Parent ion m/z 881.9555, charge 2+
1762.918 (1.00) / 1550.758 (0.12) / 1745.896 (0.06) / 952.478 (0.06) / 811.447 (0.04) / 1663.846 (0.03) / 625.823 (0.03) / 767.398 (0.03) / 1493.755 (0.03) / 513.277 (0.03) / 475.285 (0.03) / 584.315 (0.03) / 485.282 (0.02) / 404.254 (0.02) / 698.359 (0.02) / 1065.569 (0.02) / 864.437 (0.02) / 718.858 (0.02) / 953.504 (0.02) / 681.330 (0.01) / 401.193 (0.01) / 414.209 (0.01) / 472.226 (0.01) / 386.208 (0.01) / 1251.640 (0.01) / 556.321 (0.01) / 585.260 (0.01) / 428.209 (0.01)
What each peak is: y3 (404.25), y6 (767.40), y8 (952.48), y9 (1065.57), y11^2 (625.82), y12^2 (718.86), y13 (1493.76), y14 (1550.76), y15 (1663.85), b5 (513.28), b6 (584.32), b7 (698.36), b8 (811.45), b7-NH3 (681.33), a5 (485.28), a6 (556.32), prec (1762.92), LGGW internal (414.21), IANE internal (428.21)
Putative peptide: VLGGWANIANEYATKR
Certainty: very strong
Modifications: none
Formula: C79H123N23O23
Precursor mass error: -11.2 ppm
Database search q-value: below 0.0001
Neutral mass: 1761.896 Da
Order not fixed by the main ion series: A9-N10, E11-A13, T14-R16

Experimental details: The peptides result from digestion with trypsin.